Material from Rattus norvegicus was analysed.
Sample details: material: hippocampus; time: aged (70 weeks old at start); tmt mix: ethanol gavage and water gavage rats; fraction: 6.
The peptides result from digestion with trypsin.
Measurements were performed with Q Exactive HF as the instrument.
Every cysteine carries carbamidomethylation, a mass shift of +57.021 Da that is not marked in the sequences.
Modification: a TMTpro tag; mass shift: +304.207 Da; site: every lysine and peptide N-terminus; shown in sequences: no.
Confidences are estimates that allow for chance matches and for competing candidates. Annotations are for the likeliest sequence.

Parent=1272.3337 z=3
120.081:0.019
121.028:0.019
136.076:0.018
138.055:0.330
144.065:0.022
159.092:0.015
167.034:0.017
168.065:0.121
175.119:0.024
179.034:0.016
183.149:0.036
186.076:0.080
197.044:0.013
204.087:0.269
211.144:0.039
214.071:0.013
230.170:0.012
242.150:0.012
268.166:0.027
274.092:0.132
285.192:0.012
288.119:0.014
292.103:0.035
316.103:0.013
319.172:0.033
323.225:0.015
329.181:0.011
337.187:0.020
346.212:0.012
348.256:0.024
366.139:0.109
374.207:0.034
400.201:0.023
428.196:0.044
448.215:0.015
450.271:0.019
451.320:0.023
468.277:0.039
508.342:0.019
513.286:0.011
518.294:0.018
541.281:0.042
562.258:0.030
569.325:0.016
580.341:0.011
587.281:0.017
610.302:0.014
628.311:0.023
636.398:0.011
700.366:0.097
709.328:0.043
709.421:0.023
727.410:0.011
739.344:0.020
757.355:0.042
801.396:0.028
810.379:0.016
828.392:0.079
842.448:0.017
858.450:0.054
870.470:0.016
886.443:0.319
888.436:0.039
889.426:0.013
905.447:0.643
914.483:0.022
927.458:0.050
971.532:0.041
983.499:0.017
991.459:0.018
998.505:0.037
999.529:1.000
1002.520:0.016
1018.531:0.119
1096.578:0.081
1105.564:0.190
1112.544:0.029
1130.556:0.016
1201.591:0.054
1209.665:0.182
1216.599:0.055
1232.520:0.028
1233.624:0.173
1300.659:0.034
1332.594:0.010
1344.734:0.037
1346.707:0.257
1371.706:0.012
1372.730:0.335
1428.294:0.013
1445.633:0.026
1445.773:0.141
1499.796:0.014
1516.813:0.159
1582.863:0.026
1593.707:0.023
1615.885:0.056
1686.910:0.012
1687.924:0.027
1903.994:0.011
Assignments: y1 (175.119), y3 (319.172), y4 (448.215), y5 (562.258), y6 (709.328), y8 (905.447), y9 (1018.531), y10 (1105.564), y11 (1233.624), y12 (1346.707), y13 (1445.773), y14 (1516.813), y15 (1615.885), y16 (1686.910), b1 (468.277), b2 (569.325), b3 (700.366), b4 (886.443), b5 (999.529), b6 (1096.578), b7 (1209.665), b8 (1372.730), b10 (1582.863), y11-NH3 (1216.599), y14-NH3 (1499.796), a4 (858.450), a5 (971.532), a8 (1344.734), int(IP-CO) (183.149), int(IP) (211.144), int(IQ) (242.150), int(PLG) (268.166), int(SEA) (288.119), int(IQS) (329.181), int(PLY) (374.207), int(PLGC) (428.196), int(PLGCL) (541.281), int(PVFNE) (587.281), int(PLGCLS) (628.311), immonium F (120.081), immonium Y (136.076), immonium W (159.092)
Candidates, best first: {"YTMWIPLYPLGCLSEAVAVIQSIPVFNESGR": "confident, 99%"}
Modifications: only the fixed ones; Mass error: -0.2 ppm; Intensity explained: 68%; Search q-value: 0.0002; Protein match: Very-long-chain (3R)-3-hydroxyacyl-CoA dehydratase (Hacd3, A6J5D7); Residues: 279-309; Taxon: Rattus norvegicus; Observed mass: 3813.979 Da; Order not shown by the fragments: P9-L10, G11-E15, P24-V25, S29-G30